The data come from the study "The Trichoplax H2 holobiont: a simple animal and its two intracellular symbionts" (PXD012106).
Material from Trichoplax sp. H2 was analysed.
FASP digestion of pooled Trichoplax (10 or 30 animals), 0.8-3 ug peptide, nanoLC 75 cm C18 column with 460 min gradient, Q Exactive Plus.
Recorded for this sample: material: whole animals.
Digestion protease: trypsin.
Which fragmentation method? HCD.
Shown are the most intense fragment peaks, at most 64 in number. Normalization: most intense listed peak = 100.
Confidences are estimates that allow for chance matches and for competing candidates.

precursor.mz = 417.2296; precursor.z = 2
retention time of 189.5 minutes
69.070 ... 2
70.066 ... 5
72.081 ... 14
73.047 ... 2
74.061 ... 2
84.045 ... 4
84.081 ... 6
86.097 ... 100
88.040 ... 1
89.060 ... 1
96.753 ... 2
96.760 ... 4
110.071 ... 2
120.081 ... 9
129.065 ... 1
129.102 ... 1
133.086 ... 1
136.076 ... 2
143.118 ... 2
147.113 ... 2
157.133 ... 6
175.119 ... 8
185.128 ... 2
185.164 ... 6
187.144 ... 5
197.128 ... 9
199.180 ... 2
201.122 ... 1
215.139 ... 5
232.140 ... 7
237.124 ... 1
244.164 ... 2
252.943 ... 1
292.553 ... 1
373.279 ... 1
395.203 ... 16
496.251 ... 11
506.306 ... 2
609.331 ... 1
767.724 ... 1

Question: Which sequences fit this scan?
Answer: (pyro)-QILTYGR [very high]

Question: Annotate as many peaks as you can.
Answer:
175.119 y1
232.140 y2
395.203 y3
496.251 y4
609.331 y5
84.045 a1
197.128 a2
187.144 LT-CO internal
215.139 LT internal
74.061 immonium T
86.097 immonium L/I
136.076 immonium Y

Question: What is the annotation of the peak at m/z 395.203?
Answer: m/z 395.203 represents y3, namely the last 3 residues (YGR), charge 1+.

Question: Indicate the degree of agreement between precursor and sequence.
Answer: Calc. m/z 417.2294, error +0.4 ppm.

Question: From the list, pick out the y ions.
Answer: y1, y2, y3, y4 and y5.

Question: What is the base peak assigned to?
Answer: The identity of the m/z 86.097 peak is immonium L/I: the immonium ion of leucine or isoleucine.